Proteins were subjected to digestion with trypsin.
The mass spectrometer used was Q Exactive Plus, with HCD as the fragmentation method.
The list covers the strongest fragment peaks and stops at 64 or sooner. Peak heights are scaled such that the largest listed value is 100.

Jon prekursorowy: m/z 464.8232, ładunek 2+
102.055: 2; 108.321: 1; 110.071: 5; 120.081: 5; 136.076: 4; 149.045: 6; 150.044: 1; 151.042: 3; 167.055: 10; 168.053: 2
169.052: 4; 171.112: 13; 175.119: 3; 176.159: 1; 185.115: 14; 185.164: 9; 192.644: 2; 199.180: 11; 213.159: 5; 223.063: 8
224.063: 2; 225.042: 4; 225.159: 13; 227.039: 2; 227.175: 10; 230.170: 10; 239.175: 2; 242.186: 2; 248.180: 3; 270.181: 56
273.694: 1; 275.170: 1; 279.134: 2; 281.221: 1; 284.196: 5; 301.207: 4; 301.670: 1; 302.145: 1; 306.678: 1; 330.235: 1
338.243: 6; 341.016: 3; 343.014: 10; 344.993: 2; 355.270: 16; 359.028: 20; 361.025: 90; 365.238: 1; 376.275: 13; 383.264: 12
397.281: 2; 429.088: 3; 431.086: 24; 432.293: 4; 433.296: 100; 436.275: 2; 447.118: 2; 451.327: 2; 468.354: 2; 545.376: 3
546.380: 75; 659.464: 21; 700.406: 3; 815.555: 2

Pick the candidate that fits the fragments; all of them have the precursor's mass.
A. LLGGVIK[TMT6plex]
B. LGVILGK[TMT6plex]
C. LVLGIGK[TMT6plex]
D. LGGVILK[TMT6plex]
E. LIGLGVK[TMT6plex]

LGVILGK[TMT6plex], option B. b and y ions that find a matching peak: 4 for A, 9 for B, 6 for C, 3 for D and 5 for E.

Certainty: 99%
Explained peaks:
* 171.112 = b2
* 185.164 = int(VI-CO)
* 199.180 = int(IL-CO)
* 213.159 = int(VI)
* 227.175 = int(IL)
* 230.170 = tag ion
* 242.186 = a3
* 270.181 = b3
* 284.196 = int(ILG)
* 330.235 = y4(2+)
* 355.270 = a4
* 376.275 = y1
* 383.264 = b4
* 433.296 = y2
* 546.380 = y3
* 659.464 = y4
* 815.555 = y6